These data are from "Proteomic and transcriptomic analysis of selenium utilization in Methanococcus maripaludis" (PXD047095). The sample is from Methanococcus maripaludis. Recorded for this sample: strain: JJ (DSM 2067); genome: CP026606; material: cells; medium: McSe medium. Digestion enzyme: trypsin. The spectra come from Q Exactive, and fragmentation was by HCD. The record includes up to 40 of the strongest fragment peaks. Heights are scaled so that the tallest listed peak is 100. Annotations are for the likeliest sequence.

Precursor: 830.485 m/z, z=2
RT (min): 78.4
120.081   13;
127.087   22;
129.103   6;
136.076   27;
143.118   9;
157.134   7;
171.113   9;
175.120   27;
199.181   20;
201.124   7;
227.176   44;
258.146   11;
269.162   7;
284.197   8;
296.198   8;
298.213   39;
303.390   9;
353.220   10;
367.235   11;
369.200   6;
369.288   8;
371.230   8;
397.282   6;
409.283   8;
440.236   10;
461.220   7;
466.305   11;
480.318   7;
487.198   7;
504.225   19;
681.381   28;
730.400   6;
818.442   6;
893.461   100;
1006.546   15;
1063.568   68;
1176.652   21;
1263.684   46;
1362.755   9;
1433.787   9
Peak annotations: 175.120 y1 +R; 369.200 y2 +H[Carbamidomethyl]; 440.236 y3 +A; 681.381 y5 +QI; 893.461 y7 +PD; 1006.546 y8 +L; 1063.568 y9 +G; 1176.652 y10 +L; 1263.684 y11 +S; 1362.755 y12 +V; 1433.787 y13 +A; 227.176 b2 +LL; 298.213 b3 +A; 397.282 b4 +V; 466.305 b5-H2O; 199.181 a2; 369.288 a4; 143.118 AV-CO internal; 171.113 AV internal; 201.124 SL internal; 258.146 AVS internal; 284.197 LAV internal; 371.230 LAVS internal
Peptide: LLAVSLGLPDQIAH[Carbamidomethyl]R
Assignment confidence: high
Modified residues: carbamidomethylation on H14
Theoretical neutral mass: 1658.9468 Da
Bonds covered: 11 of 14
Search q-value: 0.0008
Source protein: GMP synthase [glutamine-hydrolyzing] subunit B (guaA_1, A0A2L1C854)
Position in protein: 171-185
Organism: Methanococcus maripaludis
Observed mass: 1658.955 Da
Residues whose order the peaks leave open: P9-D10, Q11-I12